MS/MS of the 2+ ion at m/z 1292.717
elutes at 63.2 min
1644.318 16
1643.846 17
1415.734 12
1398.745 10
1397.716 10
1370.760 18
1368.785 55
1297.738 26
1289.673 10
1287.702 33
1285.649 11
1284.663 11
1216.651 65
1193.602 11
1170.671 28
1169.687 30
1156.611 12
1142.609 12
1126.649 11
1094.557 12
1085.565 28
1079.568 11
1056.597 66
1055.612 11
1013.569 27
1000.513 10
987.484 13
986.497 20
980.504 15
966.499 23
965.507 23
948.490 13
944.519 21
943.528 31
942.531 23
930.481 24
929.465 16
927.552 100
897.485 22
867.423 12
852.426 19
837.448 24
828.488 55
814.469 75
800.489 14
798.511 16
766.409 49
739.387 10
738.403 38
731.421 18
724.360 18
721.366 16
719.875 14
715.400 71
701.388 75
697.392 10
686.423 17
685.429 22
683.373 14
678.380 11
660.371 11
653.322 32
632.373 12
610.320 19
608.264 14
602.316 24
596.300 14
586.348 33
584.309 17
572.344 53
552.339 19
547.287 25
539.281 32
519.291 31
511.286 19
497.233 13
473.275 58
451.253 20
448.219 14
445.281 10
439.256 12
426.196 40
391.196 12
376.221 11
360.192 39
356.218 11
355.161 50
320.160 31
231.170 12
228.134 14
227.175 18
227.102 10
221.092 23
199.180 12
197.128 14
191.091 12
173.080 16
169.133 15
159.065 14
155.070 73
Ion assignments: 231.170 = y2 +VL, 451.253 = y4 +YG, 678.380 = y7 +GGI, 1216.651 = y12, 1287.702 = y13 +A, 1415.734 = y14 +Q, 227.175 = b2 +LL, 356.218 = b3 +E, 552.339 = b5 +PV, 715.400 = b6 +Y, 828.488 = b7 +L, 927.552 = b8 +V, 1056.597 = b9 +E, 1169.687 = b10 +I, 1297.738 = b11 +Q, 1368.785 = b12 +A, 1398.745 = y14-NH3, 697.392 = b6-H2O, 199.180 = a2, 800.489 = a7, 228.134 = internal LGG, 320.160 = internal YGV, 355.161 = internal PEQ, 360.192 = internal PVY, 376.221 = internal VYL, 391.196 = internal GGIY, 426.196 = internal QAPE, 439.256 = internal LEPV, 473.275 = internal PVYL, 539.281 = internal PEQAL, 572.344 = internal PVYLV, 596.300 = internal PEQALG, 701.388 = internal PVYLVE
Best match: LLEPVYLVEIQAPEQALGGIYGVL 0.99
Mods: none
Molecular formula: C122H194N26O35
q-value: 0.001
Neutral mass: 2583.419 Da
Peptide ends: one end was not made by the enzyme
Residues whose order the peaks leave open: P4-V5, P13-L17, G18-I20, Y21-G22, V23-L24

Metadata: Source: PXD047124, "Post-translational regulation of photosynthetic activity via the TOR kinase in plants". Organism of origin: Nicotiana benthamiana. For digestion, trypsin was used. Spectra from Q Exactive, fragmentation method HCD.